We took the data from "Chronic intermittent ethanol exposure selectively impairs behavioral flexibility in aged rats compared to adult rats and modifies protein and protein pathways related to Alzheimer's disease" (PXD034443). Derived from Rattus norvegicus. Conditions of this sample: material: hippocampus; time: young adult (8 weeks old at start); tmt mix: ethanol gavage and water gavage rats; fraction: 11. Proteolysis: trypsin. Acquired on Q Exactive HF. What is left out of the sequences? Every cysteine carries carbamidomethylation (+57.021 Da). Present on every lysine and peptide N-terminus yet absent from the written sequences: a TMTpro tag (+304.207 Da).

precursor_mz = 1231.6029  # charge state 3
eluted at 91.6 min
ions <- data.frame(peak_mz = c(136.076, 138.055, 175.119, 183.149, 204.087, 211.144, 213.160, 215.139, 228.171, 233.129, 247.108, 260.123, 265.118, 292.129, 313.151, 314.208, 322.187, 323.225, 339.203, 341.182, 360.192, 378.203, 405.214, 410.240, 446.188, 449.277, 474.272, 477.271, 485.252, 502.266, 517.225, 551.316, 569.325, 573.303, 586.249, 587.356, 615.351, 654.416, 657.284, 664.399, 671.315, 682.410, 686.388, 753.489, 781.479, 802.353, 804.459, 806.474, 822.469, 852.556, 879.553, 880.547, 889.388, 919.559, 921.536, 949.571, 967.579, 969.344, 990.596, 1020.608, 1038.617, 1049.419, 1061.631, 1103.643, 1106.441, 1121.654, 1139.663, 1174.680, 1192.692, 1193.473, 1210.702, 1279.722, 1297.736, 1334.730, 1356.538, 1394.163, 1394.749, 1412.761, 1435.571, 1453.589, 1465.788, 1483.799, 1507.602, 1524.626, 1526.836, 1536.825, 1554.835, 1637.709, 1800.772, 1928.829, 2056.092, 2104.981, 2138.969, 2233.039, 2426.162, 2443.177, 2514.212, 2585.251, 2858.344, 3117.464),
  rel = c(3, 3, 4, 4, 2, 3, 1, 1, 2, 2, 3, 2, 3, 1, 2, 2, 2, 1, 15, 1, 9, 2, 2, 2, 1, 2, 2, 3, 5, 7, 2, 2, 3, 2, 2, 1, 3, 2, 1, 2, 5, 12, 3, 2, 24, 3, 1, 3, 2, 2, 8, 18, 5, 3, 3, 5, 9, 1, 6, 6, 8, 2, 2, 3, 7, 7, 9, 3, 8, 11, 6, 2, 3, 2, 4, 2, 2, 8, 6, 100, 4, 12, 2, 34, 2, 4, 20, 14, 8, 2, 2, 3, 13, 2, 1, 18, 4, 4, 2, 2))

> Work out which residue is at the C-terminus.
Arginine (R).

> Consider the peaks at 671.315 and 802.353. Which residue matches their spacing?
They sit 131.038 apart, and that matches methionine (M) (residue mass 131.040).

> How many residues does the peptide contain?
It contains 31 residues.

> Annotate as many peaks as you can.
175.119 y1, 322.187 y2, 485.252 y3, 671.315 y5, 802.353 y6, 889.388 y7, 1049.419 y8, 1106.441 y9, 1193.473 y10, 1356.538 y11, 1453.589 y12, 1524.626 y13, 1637.709 y14, 1800.772 y15, 1928.829 y16, 2138.969 y18, 569.325 b2, 682.410 b3, 781.479 b4, 880.547 b5, 967.579 b6, 1038.617 b7, 1139.663 b8, 1210.702 b9, 1297.736 b10, 1412.761 b11, 1483.799 b12, 1554.835 b13, 2056.092 b17, 1435.571 y12-18, 1507.602 y13-17, 551.316 b2-18, 664.399 b3-18, 949.571 b6-18, 1020.608 b7-18, 1121.654 b8-18, 1192.692 b9-18, 1279.722 b10-18, 1394.749 b11-18, 1465.788 b12-18, 1536.825 b13-18, 654.416 a3, 753.489 a4, 852.556 a5, 1526.836 a13, 183.149 internal PL-28, 211.144 internal PL, 213.160 internal IV, 215.139 internal TI, 260.123 internal SAT, 292.129 internal QY, 314.208 internal TIV, 339.203 internal PLQ, 405.214 internal LQY, 410.240 internal APLQ, 502.266 internal PLQY, 615.351 internal PLQYL, 686.388 internal PLQYLA, 136.076 immonium Y

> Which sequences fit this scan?
YTIVVSATASDAAPLQYLAPYSGCSMGEYFR
ID confidence: 0.99

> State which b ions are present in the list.
b2, b3, b4, b5, b6, b7, b8, b9, b10, b11, b12, b13 and b17.

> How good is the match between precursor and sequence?
The theoretical m/z is 1231.6027, which gives an error of +0.2 ppm.

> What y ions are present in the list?
y1, y2, y3, y5, y6, y7, y8, y9, y10, y11, y12, y13, y14, y15, y16 and y18.

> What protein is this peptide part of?
ATP synthase F(1) complex subunit alpha, mitochondrial (Atp5f1a, P15999), residues 271 to 301 (shared; other genes: 1).